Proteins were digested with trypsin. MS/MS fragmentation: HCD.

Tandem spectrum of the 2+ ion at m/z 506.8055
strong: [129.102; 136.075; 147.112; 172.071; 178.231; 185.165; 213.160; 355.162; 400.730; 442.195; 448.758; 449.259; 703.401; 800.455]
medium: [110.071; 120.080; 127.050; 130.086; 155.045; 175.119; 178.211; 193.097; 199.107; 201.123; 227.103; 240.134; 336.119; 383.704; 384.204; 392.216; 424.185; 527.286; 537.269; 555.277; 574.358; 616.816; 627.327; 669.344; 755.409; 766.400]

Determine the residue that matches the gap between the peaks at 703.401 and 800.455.
Measured gap 97.054 versus residue mass 97.053: a match to proline (P).

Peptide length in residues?
Residues: 9.

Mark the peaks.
[(147.11, "y_1"), (574.36, "y_5"), (703.40, "y_6"), (800.46, "y_7"), (400.73, "y_7^2"), (213.16, "b_2"), (129.10, "y_1-18"), (130.09, "y_1-17"), (392.22, "y_7-17^2"), (448.76, "y_8-17^2"), (185.17, "a_2"), (355.16, "int(PEQ)"), (442.20, "int(PEQS)"), (555.28, "int(PEQSI)")]

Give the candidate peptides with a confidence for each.
VIPEQSIVK
ID confidence: high

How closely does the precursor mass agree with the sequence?
m/z calculated: 506.8055. Resulting error: 0.0 ppm.

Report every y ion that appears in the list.
y1, y5, y6 and y7.

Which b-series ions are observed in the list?
b2.